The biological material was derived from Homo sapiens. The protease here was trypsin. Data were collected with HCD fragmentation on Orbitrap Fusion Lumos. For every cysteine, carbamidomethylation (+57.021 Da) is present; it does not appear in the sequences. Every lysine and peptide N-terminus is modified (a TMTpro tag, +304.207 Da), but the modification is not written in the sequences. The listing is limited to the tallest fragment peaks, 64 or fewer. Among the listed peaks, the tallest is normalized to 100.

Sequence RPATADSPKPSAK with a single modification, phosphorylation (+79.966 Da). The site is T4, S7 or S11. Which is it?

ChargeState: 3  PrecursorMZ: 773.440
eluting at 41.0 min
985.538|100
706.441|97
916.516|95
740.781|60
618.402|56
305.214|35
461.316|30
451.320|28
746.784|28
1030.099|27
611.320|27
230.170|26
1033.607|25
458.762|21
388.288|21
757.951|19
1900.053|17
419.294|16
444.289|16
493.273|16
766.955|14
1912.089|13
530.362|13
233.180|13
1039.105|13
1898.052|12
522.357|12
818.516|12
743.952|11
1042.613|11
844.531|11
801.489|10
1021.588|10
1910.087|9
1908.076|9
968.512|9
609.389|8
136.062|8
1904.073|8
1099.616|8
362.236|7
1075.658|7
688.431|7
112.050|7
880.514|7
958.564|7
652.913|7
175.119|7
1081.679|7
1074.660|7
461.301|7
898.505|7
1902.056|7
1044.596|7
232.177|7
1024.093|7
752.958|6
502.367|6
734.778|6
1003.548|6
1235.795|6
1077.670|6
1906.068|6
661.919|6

Take b6^2 at 458.762, b5 at 801.489 and b6 at 916.516: this evidence fits S7 and not T4. y6^2 at 618.402, y4 at 706.441 and y6 at 1235.795 can be explained by S7 but not by S11. Answer: S7 (RPATADS[Phospho]PKPSAK).

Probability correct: 0.99
Annotation: 451.320: y1, 522.357: y2, 609.389: y3, 706.441: y4, 1235.795: y6, 618.402: y6^2, 461.316: b1, 801.489: b5, 916.516: b6, 458.762: b6^2, 688.431: y4-H2O, 652.913: y7-H3PO4^2, 880.514: y12-H3PO4^2, 898.505: b6-H2O, 985.538: b7-H3PO4, 493.273: b7-H3PO4^2, 757.951: b9-H3PO4^2, 740.781: precursor-H3PO4^3, 502.367: int. PK-CO, 530.362: int. PK, 305.214: tag ion